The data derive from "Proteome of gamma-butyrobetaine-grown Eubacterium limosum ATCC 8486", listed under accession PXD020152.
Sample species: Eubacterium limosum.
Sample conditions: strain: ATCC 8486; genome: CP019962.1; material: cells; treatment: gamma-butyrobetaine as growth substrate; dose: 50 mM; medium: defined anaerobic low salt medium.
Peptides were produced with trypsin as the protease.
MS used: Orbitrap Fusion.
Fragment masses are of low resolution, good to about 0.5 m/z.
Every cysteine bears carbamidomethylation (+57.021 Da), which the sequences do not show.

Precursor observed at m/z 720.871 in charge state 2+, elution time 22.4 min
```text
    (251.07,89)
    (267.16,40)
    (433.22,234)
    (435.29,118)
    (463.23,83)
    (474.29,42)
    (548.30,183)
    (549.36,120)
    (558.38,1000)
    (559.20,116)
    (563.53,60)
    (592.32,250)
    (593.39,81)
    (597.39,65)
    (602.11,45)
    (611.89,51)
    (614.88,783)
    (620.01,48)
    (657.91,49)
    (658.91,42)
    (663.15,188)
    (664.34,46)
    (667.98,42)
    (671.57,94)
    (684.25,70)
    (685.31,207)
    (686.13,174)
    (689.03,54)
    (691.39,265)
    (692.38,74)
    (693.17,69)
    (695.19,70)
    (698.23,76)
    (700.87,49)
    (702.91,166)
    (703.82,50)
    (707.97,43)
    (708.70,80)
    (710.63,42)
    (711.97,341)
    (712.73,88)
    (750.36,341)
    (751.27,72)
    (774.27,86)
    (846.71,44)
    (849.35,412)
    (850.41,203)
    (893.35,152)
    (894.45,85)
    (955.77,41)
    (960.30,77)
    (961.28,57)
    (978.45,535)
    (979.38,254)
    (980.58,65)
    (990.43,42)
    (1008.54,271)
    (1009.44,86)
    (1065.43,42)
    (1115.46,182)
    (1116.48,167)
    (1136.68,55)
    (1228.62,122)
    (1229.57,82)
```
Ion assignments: 433.22 is y5+, 435.29 is a4+, 463.23 is b4+, 548.30 is y6+, 558.38 is y11++, 592.32 is b5+, 593.39 is b5+ M+1, 614.88 is y12++, 663.15 is y7+, 664.34 is y7+ M+1, 671.57 is y13++, 691.39 is b6+, 692.38 is b6+ M+1, 711.97 is p-H2O++, 750.36 is y8+, 751.27 is y8+ M+1, 849.35 is y9+, 850.41 is y9+ M+1, 893.35 is b8+, 894.45 is b8+ M+1, 978.45 is y10+, 979.38 is y10+ M+1, 990.43 is b9-H2O+, 1008.54 is b9+, 1009.44 is b9+ M+1, 1065.43 is b10+, 1115.46 is y11+, 1136.68 is b11+, 1228.62 is y12+, 1229.57 is y12+ M+1
Candidate: VILHEVSDDGAGTK
Probability correct: 99%
Next best: none found
Molecular formula: C61H101N17O23 | Monoisotopic mass: 1439.7256 Da | Bond coverage: 11 of 13 | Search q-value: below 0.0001 | Protein match: DUF6440 family protein (B2M23_02315, A0A0U3EPL1) | Position in protein: 13-26 | Order not shown by the fragments: G12-K14